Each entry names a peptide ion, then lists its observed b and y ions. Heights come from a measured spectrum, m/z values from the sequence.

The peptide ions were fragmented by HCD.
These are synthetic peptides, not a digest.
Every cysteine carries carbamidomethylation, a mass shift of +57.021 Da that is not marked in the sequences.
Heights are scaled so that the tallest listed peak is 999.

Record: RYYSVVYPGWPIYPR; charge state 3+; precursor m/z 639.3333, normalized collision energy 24
272.172[35] (y2)
323.190[250] (y5 2+)
384.706[21] (b6 2+)
416.229[75] (y6 2+)
435.235[63] (y3)
466.237[22] (b7 2+)
493.266[484] (y8 2+)
548.319[49] (y4)
574.798[125] (y9 2+)
636.314[50] (b10 2+)
645.372[999] (y5)
669.336[171] (b5)
768.404[504] (b6)
831.451[62] (y6)
888.473[118] (y7)
931.467[717] (b7)
985.525[432] (y8)
1085.542[251] (b9)
1148.589[48] (y9)
1271.621[99] (b10)

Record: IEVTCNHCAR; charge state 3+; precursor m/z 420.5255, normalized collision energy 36
175.119[999] (y1)
246.156[256] (y2)
406.187[864] (y3)
459.687[318] (y7 2+)
543.246[737] (y4)
657.289[618] (y5)
817.319[680] (y6)
918.367[530] (y7)

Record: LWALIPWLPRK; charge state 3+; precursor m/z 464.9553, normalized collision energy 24
200.637[10] (y3 2+)
300.171[346] (b2)
371.208[194] (b3)
398.745[999] (y6 2+)
400.267[196] (y3)
455.287[177] (y7 2+)
484.292[105] (b4)
511.829[63] (y8 2+)
513.351[92] (y4)
547.348[688] (y9 2+)
597.376[51] (b5)
640.387[229] (y10 2+)
694.429[14] (b6)
699.430[69] (y5)
796.483[880] (y6)
880.508[15] (b7)
909.567[50] (y7)
1022.651[14] (y8)

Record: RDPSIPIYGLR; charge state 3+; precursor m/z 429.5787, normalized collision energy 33
175.119[158] (y1)
254.648[8] (y4 2+)
272.135[218] (b2)
288.203[18] (y2)
311.190[3] (y5 2+)
333.682[11] (b6 2+)
345.224[175] (y3)
359.716[206] (y6 2+)
369.188[24] (b3)
456.220[684] (b4)
508.288[999] (y4)
569.304[627] (b5)
621.372[351] (y5)
666.357[2] (b6)
718.425[502] (y6)
779.441[29] (b7)

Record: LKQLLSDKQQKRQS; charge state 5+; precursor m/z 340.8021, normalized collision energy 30
106.050[78] (y1)
242.186[101] (b2)
301.510[51] (y7 3+)
339.853[85] (y8 3+)
368.863[264] (y9 3+)
370.245[386] (b3)
387.714[78] (y6 2+)
390.210[224] (y3)
451.762[564] (y7 2+)
483.329[107] (b4)
509.275[597] (y8 2+)
518.305[235] (y4)
552.791[999] (y9 2+)
609.333[135] (y10 2+)
646.363[342] (y5)
774.422[295] (y6)

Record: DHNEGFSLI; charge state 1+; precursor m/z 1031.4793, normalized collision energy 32
245.186[18] (y2)
253.093[999] (b2)
367.136[553] (b3)
496.179[560] (b4)
553.200[443] (b5)
665.350[25] (y6)
700.269[501] (b6)
779.393[31] (y7)
787.301[282] (b7)
900.385[192] (b8)
916.452[67] (y8)